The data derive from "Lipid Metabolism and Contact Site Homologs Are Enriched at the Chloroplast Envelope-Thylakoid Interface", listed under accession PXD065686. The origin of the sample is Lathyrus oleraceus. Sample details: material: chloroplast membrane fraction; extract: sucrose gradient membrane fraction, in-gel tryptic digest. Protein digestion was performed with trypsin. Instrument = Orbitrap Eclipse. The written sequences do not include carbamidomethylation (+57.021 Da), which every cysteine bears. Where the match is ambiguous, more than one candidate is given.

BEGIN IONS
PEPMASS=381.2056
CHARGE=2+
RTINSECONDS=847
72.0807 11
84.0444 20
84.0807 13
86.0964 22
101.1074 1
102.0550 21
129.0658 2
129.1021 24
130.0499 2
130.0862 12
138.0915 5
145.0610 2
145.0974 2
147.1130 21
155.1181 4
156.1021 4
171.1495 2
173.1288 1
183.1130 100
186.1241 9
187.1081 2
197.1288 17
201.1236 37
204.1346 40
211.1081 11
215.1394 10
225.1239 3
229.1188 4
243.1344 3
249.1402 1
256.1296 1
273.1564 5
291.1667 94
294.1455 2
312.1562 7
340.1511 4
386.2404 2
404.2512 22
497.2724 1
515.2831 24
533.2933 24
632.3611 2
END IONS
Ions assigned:
- 72.0807: immonium V
- 84.0444: immonium E-18
- 84.0807: immonium K-17
- 86.0964: immonium L/I
- 101.1074: immonium K
- 102.0550: a1
- 129.1021: y1-18
- 130.0862: y1-17
- 145.0610: internal SG
- 147.1130: y1
- 186.1241: y2-18
- 187.1081: y2-17
- 201.1236: a2
- 204.1346: y2
- 211.1081: b2-18
- 215.1394: internal EI-28
- 225.1239: internal EI-18
- 229.1188: b2
- 243.1344: internal EI
- 273.1564: y3-18
- 291.1667: y3
- 340.1511: b3-18
- 386.2404: y4-18
- 404.2512: y4
- 515.2831: y5-18
- 533.2933: y5
- 632.3611: y6
Peptide matches:
- EVEISGK, almost certain, 99%
Calculated monoisotopic mass: 760.3967 Da; Mass error: -0.0 ppm; Backbone bonds with an ion: 6 of 6; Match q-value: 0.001; Source protein: Inactive ATP-dependent zinc metalloprotease FTSHI 5 (KIW84_063900, A0A9D4WB26); Position in protein: 196-202; Species: Pisum sativum; Order taken from the database: none